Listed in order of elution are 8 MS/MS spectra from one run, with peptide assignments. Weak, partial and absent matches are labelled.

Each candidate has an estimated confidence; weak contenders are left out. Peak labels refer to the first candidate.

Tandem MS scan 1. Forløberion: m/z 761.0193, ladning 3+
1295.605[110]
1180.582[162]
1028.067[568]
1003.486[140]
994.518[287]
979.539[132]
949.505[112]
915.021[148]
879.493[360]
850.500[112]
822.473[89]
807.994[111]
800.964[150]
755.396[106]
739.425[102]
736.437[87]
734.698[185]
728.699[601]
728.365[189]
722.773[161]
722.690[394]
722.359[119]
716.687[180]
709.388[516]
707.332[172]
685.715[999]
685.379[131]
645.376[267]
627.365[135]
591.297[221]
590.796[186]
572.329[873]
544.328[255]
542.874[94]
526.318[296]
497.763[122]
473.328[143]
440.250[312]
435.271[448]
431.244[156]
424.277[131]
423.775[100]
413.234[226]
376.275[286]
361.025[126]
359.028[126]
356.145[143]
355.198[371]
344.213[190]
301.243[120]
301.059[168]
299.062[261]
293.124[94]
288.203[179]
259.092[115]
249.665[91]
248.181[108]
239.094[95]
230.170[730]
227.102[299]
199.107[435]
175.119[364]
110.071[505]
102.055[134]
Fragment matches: imm. E at 102.055, imm. H at 110.071, y(1) at 175.119, intact tag at 230.170, y(2) at 288.203, b(1) at 344.213, y(5)^2+ at 355.198, b(2)-H2O at 413.234, b(2) at 431.244, y(3) at 435.271, y(7)^2+ at 440.250, y(8)^2+ at 497.763, b(3)-H2O at 526.318, b(3) at 544.328, y(4) at 572.329, y(10)^2+ at 590.796, y(10)^2+ isotope at 591.297, b(4)-H2O at 627.365, b(4) at 645.376, y(5) at 709.388, prec-H3PO4^3+ at 728.365, y(6) at 822.473, y(7) at 879.493, y(8) at 994.518, b(8)-H3PO4 at 1003.486, y(10) at 1180.582, y(11) at 1295.605
Sequence: (+229.16)-NSITS(+79.97)SSDGEDGLHHFLR
Certainty: tentative, 55%
Could also be: (+229.16)-NSITSS(+79.97)SDGEDGLHHFLR (speculative, 20%); (+229.16)-NSITSSS(+79.97)DGEDGLHHFLR (speculative, 15%)
Protein: Popeye domain-containing protein 1 (Popdc1, Q9ES83)

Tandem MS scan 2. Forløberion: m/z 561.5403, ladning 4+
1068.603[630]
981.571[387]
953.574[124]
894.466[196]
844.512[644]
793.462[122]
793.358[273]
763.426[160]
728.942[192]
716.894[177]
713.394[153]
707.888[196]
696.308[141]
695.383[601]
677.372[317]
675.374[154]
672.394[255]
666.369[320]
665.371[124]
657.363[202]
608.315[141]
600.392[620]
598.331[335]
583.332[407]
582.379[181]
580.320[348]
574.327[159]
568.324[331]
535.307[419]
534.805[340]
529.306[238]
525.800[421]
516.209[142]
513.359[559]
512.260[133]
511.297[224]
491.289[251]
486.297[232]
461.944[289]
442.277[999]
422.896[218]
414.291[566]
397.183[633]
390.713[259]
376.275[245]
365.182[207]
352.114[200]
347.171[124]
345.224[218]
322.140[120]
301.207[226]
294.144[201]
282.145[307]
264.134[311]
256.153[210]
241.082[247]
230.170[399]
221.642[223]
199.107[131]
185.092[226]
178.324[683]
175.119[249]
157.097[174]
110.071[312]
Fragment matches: imm. H at 110.071, int. SP-CO at 157.097, y(1) at 175.119, int. SP at 185.092, int. TP at 199.107, y(4)^2+ at 221.642, intact tag at 230.170, y(5)-H3PO4^2+ at 256.153, int. SPP-H2O at 264.134, int. SPP at 282.145, b(1) at 301.207, y(3) at 345.224, y(7)^2+ at 397.183, b(2) at 414.291, y(4) at 442.277, b(7)^2+ at 491.289, y(5)-H3PO4 at 511.297, b(3) at 513.359, b(8)-H2O^2+ at 525.800, b(8)^2+ at 534.805, b(8)^2+ isotope at 535.307, b(9)-H2O^2+ at 574.327, b(4)-H2O at 582.379, b(9)^2+ at 583.332, y(6)-H3PO4 at 598.331, b(4) at 600.392, b(11)-H2O^2+ at 666.369, b(11)^2+ at 675.374, y(7)-H3PO4 at 695.383, y(6) at 696.308, b(12)-H2O^2+ at 716.894, y(7) at 793.358, b(6) at 844.512, a(7) at 953.574, b(7) at 981.571, b(8) at 1068.603
Sequence: (+229.16)-AIVSPFHSPPSTPSS(+79.97)PGIR
Certainty: good, 85%
Could also be: (+229.16)-AIVSPFHSPPSTPS(+79.97)SPGIR (speculative, 10%)
Elemental formula: C95[13C]4H157N25[15N]O31P
Protein: CapZ-interacting protein (Rcsd1, Q3UZA1)

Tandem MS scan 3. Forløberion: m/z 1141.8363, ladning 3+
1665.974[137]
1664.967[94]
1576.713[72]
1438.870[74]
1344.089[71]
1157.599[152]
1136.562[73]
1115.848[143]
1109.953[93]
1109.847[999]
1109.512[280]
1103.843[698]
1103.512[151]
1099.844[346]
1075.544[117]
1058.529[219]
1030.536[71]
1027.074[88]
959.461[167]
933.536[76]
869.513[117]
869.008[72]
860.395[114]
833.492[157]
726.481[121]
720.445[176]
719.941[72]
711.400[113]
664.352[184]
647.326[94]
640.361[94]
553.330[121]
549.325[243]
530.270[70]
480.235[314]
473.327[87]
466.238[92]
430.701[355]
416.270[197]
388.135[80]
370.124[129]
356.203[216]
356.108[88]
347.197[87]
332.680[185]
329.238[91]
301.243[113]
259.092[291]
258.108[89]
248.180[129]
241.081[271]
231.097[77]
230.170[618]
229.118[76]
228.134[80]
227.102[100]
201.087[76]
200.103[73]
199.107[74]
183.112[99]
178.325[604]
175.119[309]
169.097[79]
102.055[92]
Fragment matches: imm. E at 102.055, y(1) at 175.119, intact tag at 230.170, a(1) at 301.243, b(1) at 329.238, y(5)^2+ at 332.680, b(5)-H2O^2+ at 347.197, b(5)^2+ at 356.203, b(2) at 416.270, b(6)^2+ at 430.701, b(7)^2+ at 480.235, y(4) at 549.325, b(3) at 553.330, b(4) at 640.361, y(5)-NH3 at 647.326, y(5) at 664.352, b(5) at 711.400, b(6) at 860.395, b(7) at 959.461, a(8) at 1030.536, b(8) at 1058.529, b(9) at 1157.599
Sequence: (+229.16)-VSHSAC(+45.99)VVVS(+79.97)GTESEAESSSGGELDDAFRR
Certainty: speculative, 20%
Could also be: (+229.16)-VSHSAC(+45.99)VVVSGTES(+79.97)EAESSSGGELDDAFRR (speculative, 15%); (+229.16)-VSHSAC(+45.99)VVVSGTESEAES(+79.97)SSGGELDDAFRR (speculative, 15%); (+229.16)-VSHSAC(+45.99)VVVSGTESEAESS(+79.97)SGGELDDAFRR (speculative, 15%)

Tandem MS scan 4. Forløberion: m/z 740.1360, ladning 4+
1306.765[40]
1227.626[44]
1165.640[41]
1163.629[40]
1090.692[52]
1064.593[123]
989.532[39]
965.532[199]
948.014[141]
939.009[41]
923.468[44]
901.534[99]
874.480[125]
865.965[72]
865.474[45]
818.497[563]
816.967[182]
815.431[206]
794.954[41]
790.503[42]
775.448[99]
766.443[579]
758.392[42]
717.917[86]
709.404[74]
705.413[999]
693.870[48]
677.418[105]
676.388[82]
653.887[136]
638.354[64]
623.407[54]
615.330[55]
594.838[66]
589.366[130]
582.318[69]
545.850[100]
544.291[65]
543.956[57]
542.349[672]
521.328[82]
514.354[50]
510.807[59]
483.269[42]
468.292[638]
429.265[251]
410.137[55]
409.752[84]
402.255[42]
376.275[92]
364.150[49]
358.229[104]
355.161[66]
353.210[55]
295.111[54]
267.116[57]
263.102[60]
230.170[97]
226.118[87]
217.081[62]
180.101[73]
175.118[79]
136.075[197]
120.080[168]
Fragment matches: imm. F at 120.080, imm. Y at 136.075, y(1) at 175.118, int. DT at 217.081, int. PQ at 226.118, intact tag at 230.170, int. FD at 263.102, int. M(+15.99)F-CO at 267.116, int. M(+15.99)F at 295.111, int. PQE at 355.161, b(1) at 358.229, int. FDT at 364.150, int. M(+15.99)FD at 410.137, b(2) at 429.265, y(4) at 468.292, a(3) at 514.354, b(3) at 542.349, y(12)^3+ at 543.956, y(12)^3+ isotope at 544.291, y(8)-H3PO4^2+ at 545.850, y(9)-H3PO4^2+ at 589.366, y(8)^2+ at 594.838, y(9)^2+ at 638.354, y(10)-H3PO4^2+ at 653.887, a(4) at 677.418, y(10)-H2O^2+ at 693.870, b(4) at 705.413, y(11)-H3PO4^2+ at 717.917, y(11)-NH3^2+ at 758.392, y(12)-H3PO4^2+ at 766.443, a(5) at 790.503, y(12)^2+ at 815.431, y(13)-H3PO4^2+ at 816.967, b(5) at 818.497, y(14)-H3PO4^2+ at 874.480, b(6)-CH4SO at 901.534, y(14)^2+ at 923.468, y(15)-H3PO4^2+ at 948.014, b(6) at 965.532, y(8)-H3PO4 at 1090.692, b(8)-CH4SO at 1163.629, b(8) at 1227.626, y(10)-H3PO4 at 1306.765
Sequence: (+229.16)-QALYLM(+15.99)FDTPQESPVK(+229.16)S(+79.97)PPVR
Certainty: firm, 99%
Elemental formula: C125[13C]8H212N29[15N]2O40PS
Protein: Transforming acidic coiled-coil-containing protein 2 (Tacc2, Q9JJG0)

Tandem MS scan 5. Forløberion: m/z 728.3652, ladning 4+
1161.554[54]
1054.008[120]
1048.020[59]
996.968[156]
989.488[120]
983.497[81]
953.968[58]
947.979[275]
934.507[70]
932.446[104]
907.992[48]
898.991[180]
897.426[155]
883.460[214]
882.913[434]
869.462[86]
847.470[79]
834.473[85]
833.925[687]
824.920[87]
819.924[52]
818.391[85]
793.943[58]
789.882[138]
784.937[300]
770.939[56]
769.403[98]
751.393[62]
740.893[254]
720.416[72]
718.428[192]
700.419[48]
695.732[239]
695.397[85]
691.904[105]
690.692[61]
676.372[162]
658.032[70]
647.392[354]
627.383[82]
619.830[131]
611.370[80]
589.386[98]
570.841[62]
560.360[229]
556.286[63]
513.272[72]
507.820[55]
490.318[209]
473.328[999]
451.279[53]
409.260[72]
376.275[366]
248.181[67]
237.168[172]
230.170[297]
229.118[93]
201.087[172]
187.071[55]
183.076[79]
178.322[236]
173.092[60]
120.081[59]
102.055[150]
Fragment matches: imm. E at 102.055, int. EA-CO at 173.092, int. EA-H2O at 183.076, int. EG at 187.071, int. EA at 201.087, int. EV at 229.118, intact tag at 230.170, y(2)^2+ at 237.168, y(1) at 376.275, b(5)-H3PO4^2+ at 451.279, y(2) at 473.328, b(6)-H3PO4^2+ at 507.820, y(3) at 560.360, b(8)-H3PO4^2+ at 619.830, y(4) at 647.392, b(9)-H3PO4^2+ at 676.372, y(5)-H2O at 700.419, y(5) at 718.428, b(10)-H3PO4^2+ at 740.893, b(11)-H3PO4^2+ at 769.403, b(10)^2+ at 789.882, b(11)^2+ at 818.391, b(12)-H3PO4^2+ at 833.925, y(6) at 847.470, b(12)^2+ at 882.913, b(13)-H3PO4^2+ at 883.460, b(13)^2+ at 932.446, b(14)-H3PO4^2+ at 947.979, b(15)-H3PO4^2+ at 983.497, b(14)^2+ at 996.968, b(16)-H3PO4^2+ at 1048.020
Sequence: (+229.16)-S(+79.97)SK(+229.16)ASLGS(+79.97)LEGEVEAEASSPK(+229.16)
Certainty: tentative, 55%
Could also be: (+229.16)-SSK(+229.16)AS(+79.97)LGS(+79.97)LEGEVEAEASSPK(+229.16) (speculative, 25%); (+229.16)-SS(+79.97)K(+229.16)ASLGS(+79.97)LEGEVEAEASSPK(+229.16) (speculative, 15%)
Protein: AHNAK nucleoprotein (Ahnak, E9Q616)

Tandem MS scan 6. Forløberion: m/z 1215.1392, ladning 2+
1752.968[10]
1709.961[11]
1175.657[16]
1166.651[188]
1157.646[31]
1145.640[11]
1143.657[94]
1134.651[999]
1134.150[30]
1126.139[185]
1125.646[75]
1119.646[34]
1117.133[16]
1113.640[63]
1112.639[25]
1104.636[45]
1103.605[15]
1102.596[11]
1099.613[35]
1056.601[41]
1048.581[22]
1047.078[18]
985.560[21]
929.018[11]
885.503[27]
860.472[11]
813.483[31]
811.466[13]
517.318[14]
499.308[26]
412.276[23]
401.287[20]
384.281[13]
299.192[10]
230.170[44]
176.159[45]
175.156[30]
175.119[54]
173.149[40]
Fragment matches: y(1) at 175.119, intact tag at 230.170, y(3) at 401.287, b(2)-H3PO4 at 412.276, b(3)-H3PO4 at 499.308, y(7) at 813.483, b(6)-H3PO4 at 860.472, y(9)-NH3 at 1099.613, b(8)-H3PO4 at 1102.596, b(8)-H3PO4 isotope at 1103.605
Sequence: (+229.16)-S(+79.97)LSPTYIELM(+15.99)RPVSELIR
Certainty: tentative, 50%
Could also be: (+229.16)-SLSPT(+79.97)YIELM(+15.99)RPVSELIR (speculative, 25%); (+229.16)-SLS(+79.97)PTYIELM(+15.99)RPVSELIR (speculative, 15%)
Protein: Titin (Ttn, A2ASS6)

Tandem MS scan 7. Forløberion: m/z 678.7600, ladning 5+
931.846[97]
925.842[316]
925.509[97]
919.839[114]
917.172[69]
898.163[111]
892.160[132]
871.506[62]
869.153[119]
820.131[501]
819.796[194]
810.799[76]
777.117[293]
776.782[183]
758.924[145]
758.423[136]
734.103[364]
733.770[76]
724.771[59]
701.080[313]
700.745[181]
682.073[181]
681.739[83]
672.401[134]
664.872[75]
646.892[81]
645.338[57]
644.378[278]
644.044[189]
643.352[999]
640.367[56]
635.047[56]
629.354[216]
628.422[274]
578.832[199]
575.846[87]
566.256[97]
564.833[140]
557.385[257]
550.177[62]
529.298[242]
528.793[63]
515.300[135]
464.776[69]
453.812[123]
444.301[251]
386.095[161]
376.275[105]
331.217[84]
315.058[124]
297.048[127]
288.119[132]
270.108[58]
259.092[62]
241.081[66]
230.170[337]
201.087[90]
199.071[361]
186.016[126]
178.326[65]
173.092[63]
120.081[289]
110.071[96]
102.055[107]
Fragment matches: imm. E at 102.055, imm. F at 120.081, y(1) at 186.016, intact tag at 230.170, y(3)-H3PO4 at 288.119, y(2)-H2O at 297.048, y(2) at 315.058, b(1) at 331.217, y(3) at 386.095, b(2) at 444.301, b(3) at 557.385, b(4) at 628.422, b(13)^3+ at 644.044, b(13)^3+ isotope at 644.378, int. GDK(+229.16)D at 645.338, b(9)^2+ at 672.401, b(14)^3+ at 681.739, b(14)^3+ isotope at 682.073, b(15)^3+ at 700.745, b(15)^3+ isotope at 701.080, b(16)^3+ at 733.770, b(11)^2+ at 758.423, b(11)^2+ isotope at 758.924, b(17)^3+ at 776.782, b(17)^3+ isotope at 777.117, b(18)^3+ at 819.796, b(18)^3+ isotope at 820.131, b(7) at 871.506
Sequence: (+229.16)-TLLAAGDK(+229.16)DGDGK(+229.16)IGVEEFSTLVAES(+79.97)
Certainty: good, 95%
Elemental formula: C137[13C]12H245N31[15N]3O52P
Protein: Parvalbumin alpha (Pvalb, P32848)

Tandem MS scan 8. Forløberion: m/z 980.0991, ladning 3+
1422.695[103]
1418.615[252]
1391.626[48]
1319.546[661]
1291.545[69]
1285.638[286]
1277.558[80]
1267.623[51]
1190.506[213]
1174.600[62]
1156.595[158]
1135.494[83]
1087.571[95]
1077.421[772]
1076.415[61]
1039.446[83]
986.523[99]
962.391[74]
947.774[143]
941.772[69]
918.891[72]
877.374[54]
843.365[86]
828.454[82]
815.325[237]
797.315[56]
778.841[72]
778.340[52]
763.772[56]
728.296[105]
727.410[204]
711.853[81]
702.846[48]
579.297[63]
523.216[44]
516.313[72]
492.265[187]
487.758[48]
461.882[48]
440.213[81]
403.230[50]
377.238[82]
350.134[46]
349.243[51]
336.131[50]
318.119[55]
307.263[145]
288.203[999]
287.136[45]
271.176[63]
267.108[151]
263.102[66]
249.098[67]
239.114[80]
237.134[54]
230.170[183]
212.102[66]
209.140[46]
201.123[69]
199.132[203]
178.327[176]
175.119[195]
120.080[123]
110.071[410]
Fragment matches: imm. H at 110.071, imm. F at 120.080, y(1) at 175.119, int. VH-CO at 209.140, int. PN at 212.102, intact tag at 230.170, int. VH at 237.134, int. HE-CO at 239.114, int. HE-H2O at 249.098, int. FD at 263.102, int. HE at 267.108, y(2)-NH3 at 271.176, y(2) at 288.203, a(1) at 349.243, int. SFD at 350.134, b(1) at 377.238, y(3) at 403.230, int. PNID at 440.213, b(2) at 492.265, y(4) at 516.313, b(3) at 579.297, y(13)-H3PO4^2+ at 711.853, y(6) at 727.410, b(4) at 728.296, b(11)^2+ at 778.340, b(11)^2+ isotope at 778.841, b(5)-H2O at 797.315, b(5) at 815.325, y(7) at 828.454, b(13)-H3PO4^2+ at 877.374, b(6) at 962.391, y(9) at 986.523, b(7) at 1077.421, y(10) at 1087.571, y(11)-H3PO4 at 1156.595, b(8) at 1190.506, y(12)-H3PO4 at 1285.638, a(9) at 1291.545, b(9) at 1319.546, b(10) at 1418.615, y(13)-H3PO4 at 1422.695
Sequence: (+229.16)-FDSC(+45.99)SFDLEVHES(+79.97)TGTTPNIDIR
Certainty: firm, 98%
Elemental formula: C119[13C]4H190N30[15N]O46PS2
Protein: Myosin-binding protein C, slow-type (Mybpc1, A0A571BEN1)

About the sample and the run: The sample was taken from Mus musculus. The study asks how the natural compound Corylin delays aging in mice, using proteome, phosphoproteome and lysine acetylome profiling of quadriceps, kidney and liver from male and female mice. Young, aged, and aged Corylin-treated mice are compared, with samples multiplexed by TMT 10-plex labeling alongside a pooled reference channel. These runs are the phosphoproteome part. Recorded for this sample: strain: C57BL/6J; material: quadriceps muscle; extract: TiO2 phosphopeptide enrichment (acetyl-lysine flow-through); sex: female; mixed groups: young, aged, aged + Corylin, pooled reference. Protease for the digest: trypsin. MS used: Orbitrap Fusion Lumos.